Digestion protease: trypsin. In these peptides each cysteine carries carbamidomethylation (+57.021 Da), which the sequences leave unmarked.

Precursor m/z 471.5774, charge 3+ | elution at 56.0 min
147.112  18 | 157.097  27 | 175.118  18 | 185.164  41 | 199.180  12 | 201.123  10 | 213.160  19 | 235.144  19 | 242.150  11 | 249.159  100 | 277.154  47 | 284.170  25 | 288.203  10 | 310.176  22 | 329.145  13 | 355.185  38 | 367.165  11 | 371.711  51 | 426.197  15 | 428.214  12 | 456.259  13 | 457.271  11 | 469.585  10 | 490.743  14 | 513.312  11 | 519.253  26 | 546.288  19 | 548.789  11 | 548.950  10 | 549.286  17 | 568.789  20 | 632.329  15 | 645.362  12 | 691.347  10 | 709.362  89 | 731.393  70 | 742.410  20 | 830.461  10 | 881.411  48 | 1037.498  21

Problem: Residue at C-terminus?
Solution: Lysine, symbol K.

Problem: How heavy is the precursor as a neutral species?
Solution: Evaluating 3 × (m/z − 1.00728) gives 1411.710 Da.

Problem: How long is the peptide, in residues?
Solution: Residue count: 13.

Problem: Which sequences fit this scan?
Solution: {"LYVGVGDPNVDHK": "very strong"}

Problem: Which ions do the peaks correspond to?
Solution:
| m/z | ion |
|---|---|
| 147.112 | y1 |
| 284.170 | y2 |
| 709.362 | y6 |
| 355.185 | y6^2+ |
| 881.411 | y8 |
| 490.743 | y9^2+ |
| 1037.498 | y10 |
| 519.253 | y10^2+ |
| 568.789 | y11^2+ |
| 277.154 | b2 |
| 691.347 | y6-H2O |
| 249.159 | a2 |
| 157.097 | internal VG |
| 329.145 | internal NVD |
| 426.197 | internal DPNV |

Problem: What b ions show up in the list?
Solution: b2.

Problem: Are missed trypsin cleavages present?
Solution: No.